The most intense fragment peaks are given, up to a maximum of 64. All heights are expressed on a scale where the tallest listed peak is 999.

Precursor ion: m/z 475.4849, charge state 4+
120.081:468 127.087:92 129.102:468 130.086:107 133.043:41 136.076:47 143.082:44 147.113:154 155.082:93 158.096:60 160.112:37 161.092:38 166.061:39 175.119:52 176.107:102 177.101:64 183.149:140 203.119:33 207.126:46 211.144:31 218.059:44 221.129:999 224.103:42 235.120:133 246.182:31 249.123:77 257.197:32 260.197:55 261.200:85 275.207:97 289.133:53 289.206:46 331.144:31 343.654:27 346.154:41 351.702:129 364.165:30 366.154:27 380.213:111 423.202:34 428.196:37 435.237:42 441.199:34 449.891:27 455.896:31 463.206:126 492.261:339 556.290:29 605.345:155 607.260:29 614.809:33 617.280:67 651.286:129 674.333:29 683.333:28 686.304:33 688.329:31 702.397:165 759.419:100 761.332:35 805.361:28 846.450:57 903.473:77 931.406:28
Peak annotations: 147.113 = y1 +K; 275.207 = y2 +K; 435.237 = y3 +C[Carbamidomethyl]; 492.261 = y4 +G; 605.345 = y5 +I; 702.397 = y6 +P; 351.702 = y6(2+); 759.419 = y7 +G; 380.213 = y7(2+); 846.450 = y8 +S; 903.473 = y9 +G; 614.809 = y14(2+); 683.333 = y15(2+) +H; 455.896 = y15(3+); 249.123 = b2 +TF; 129.102 = y1-18; 130.086 = y1-17; 257.197 = y2-18; 674.333 = y15-18(2+); 441.199 = b10-18(2+); 221.129 = a2; 127.087 = GP-28 internal; 155.082 = GP internal; 183.149 = PI-28 internal; 207.126 = PH-28 internal; 211.144 = PI internal; 218.059 = GC[Carbamidomethyl] internal; 235.120 = PH internal; 289.133 = C[Carbamidomethyl]K internal; 331.144 = IGC[Carbamidomethyl] internal; 346.154 = GC[Carbamidomethyl]K internal; 423.202 = STPH internal; 428.196 = PIGC[Carbamidomethyl] internal; 463.206 = PHGGGG internal; 556.290 = PIGC[Carbamidomethyl]K internal; 120.081 = immonium F; 133.043 = immonium C(cam)
Best candidate: TFSTPHGGGGPGSGPIGC[Carbamidomethyl]KK - very high, 99%
PTMs: carbamidomethylation on C18; Molecular formula: C81H127N25O26S; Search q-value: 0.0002; Protein: Probable glycine dehydrogenase (decarboxylating) subunit 2 (gcvPB, P62031); Protein positions: 265-284; Taxon: Treponema denticola; Observed mass: 1897.910 Da

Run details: The sample under study is from Treponema denticola ATCC 35405. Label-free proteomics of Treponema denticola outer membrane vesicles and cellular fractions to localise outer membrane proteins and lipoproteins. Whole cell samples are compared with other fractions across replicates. Experimental condition: strain: ATCC 35405. Proteins were subjected to digestion with trypsin. Measured on Q Exactive.